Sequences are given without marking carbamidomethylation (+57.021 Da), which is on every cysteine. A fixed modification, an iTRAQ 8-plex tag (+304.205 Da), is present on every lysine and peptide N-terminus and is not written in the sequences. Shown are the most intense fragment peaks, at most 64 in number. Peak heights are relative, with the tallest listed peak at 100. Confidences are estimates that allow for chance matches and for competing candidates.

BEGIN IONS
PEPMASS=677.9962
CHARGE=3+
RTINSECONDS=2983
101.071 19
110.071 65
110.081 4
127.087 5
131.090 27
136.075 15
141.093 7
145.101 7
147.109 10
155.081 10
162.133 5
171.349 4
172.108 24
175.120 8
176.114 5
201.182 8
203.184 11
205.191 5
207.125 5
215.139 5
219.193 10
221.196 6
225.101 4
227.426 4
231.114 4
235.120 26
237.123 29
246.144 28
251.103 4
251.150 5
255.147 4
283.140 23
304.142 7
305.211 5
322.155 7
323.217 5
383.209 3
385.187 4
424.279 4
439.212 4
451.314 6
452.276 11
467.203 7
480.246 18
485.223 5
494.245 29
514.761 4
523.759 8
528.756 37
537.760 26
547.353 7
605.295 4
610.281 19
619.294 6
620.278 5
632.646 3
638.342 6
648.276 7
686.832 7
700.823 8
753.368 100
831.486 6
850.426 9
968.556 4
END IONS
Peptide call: FGEDPHSYYLPGQFA, firm
PTMs: only the fixed ones
Formula: C89[13C]7H130N21[15N]O27
Monoisotopic mass: 2030.9681 Da
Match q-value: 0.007
From protein: Retinoic acid receptor responder protein 2 (RARRES2, A0A0K0QVA4)
Protein's organism: Capra hircus
Neutral mass: 2030.967 Da
Explained peaks:
- y2, 237.12
- b1, 452.28
- b3, 638.34
- b4, 753.37
- b5, 850.43
- b6++, 494.25
- b7++, 537.76
- b8++, 619.29
- b9++, 700.82
- b7-H2O++, 528.76
- b8-H2O++, 610.28
- a1, 424.28
- int. PG-CO, 127.09
- int. PG, 155.08
- int. PH-CO, 207.13
- int. PH, 235.12
- int. SY, 251.10
- int. PGQ, 283.14
- int. PHSYY, 648.28
- immonium Q, 101.07
- immonium H, 110.07
- immonium Y, 136.08
- intact tag, 305.21

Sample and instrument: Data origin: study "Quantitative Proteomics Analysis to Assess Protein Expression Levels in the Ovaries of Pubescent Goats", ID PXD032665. Organism: Capra hircus. Conditions of this sample: strain: Anhui white goat; material: ovary; itraq mix: prepubertal and pubertal ovaries. Proteins were digested with trypsin. Source instrument: Q Exactive HF.